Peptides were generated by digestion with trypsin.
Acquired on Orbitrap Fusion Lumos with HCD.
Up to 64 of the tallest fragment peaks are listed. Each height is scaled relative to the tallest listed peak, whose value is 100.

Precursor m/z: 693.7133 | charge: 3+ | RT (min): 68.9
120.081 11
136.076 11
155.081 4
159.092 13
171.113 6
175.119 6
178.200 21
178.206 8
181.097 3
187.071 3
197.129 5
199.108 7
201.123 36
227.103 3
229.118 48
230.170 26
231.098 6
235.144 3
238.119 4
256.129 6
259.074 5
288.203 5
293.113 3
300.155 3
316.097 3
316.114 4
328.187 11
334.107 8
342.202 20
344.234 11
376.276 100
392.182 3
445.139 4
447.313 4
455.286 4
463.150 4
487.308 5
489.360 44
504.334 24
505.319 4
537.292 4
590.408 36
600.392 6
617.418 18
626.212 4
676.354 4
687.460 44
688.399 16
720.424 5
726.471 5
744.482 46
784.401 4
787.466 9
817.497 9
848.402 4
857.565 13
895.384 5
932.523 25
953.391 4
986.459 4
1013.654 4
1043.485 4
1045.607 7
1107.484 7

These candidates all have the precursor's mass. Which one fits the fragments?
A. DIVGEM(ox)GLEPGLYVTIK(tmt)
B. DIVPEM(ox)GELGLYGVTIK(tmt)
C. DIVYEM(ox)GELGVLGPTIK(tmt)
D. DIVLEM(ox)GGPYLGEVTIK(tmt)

C
Matched b and y ions by option: 5 for A, 6 for B, 11 for C and 5 for D.

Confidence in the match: 99%
Peak assignments: 376.276 [y1+]; 229.118 [b2+]; 744.482 [y5+]; 687.460 [y4+]; 489.360 [y2+]; 590.408 [y3+]; 201.123 [a2+]; 230.170 [tag ion]; 857.565 [y6+]; 328.187 [b3+]; 136.076 [Imm-Y]; 344.234 [y4++]; 334.107 [internal EM(ox)G]; 199.108 [internal PT]; 171.113 [internal LG]; 256.129 [internal GPT]; 726.471 [y5-H2O+]; 1013.654 [y8+]; 463.150 [internal EM(ox)GE]; 155.081 [internal GP]; 238.119 [internal GPT-H2O]; 953.391 [b8+]; 187.071 [internal GE]; 316.097 [internal EM(ox)G-H2O]; 392.182 [internal VYE]; 181.097 [internal PT-H2O]; 293.113 [internal YE]; 300.155 [internal GEL]